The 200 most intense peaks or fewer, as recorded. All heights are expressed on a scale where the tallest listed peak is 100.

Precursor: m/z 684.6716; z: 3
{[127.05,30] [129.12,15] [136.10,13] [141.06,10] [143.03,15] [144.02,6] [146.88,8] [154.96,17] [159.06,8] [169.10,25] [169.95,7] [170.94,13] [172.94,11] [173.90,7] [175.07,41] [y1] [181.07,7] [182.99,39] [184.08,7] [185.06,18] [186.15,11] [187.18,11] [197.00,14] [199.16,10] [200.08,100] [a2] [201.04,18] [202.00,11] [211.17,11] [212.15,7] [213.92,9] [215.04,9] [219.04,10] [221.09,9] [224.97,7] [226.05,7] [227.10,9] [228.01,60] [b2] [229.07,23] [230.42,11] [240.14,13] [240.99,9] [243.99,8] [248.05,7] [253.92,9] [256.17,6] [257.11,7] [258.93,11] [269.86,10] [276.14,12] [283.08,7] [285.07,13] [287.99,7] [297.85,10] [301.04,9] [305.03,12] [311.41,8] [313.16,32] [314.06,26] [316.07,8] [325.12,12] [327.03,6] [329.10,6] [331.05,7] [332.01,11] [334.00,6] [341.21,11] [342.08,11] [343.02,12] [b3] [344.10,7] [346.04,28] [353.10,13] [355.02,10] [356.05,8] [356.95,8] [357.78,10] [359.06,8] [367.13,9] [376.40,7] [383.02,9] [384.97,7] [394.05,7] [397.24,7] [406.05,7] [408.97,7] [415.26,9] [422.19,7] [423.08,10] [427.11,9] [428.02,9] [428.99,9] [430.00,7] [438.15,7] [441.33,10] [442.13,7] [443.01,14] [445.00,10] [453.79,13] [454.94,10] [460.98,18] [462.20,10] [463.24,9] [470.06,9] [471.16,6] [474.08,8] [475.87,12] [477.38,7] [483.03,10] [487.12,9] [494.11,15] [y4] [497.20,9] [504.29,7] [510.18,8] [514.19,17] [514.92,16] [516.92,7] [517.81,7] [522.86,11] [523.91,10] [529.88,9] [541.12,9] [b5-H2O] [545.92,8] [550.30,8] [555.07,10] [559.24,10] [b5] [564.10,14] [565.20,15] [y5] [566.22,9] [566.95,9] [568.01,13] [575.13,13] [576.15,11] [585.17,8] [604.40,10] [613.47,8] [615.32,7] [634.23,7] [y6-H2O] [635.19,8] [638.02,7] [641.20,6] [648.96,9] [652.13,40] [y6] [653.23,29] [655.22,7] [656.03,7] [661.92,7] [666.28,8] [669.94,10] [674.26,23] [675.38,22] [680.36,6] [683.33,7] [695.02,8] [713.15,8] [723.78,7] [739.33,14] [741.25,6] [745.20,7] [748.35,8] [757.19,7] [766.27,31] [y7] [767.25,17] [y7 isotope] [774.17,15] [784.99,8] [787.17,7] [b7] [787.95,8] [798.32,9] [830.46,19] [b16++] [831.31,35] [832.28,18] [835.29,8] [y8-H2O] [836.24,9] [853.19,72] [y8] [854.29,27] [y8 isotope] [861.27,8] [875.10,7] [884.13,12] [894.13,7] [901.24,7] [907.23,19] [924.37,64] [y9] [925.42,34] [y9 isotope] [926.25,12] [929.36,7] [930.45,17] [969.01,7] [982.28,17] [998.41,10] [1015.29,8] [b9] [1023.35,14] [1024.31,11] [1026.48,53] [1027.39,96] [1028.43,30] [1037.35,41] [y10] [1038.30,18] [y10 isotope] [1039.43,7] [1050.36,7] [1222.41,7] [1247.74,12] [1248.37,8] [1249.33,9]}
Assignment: NIDSEEVGK(+43.01)IASNSATAFR, probability 90%
Elemental formula: C85H138N26O33; Calculated mass: 2050.9920 Da; Mass error: +0.5 ppm; Protein: Collagen alpha-3(VI) chain (COL6A3, P12111); Residues: 1780-1798; Protein's organism: Homo sapiens; Measured neutral mass: 2050.993 Da

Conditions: The origin of the sample is Homo sapiens. The protease here was trypsin. Run on Orbitrap Fusion Lumos. Fragment masses are of low resolution, good to about 0.5 m/z.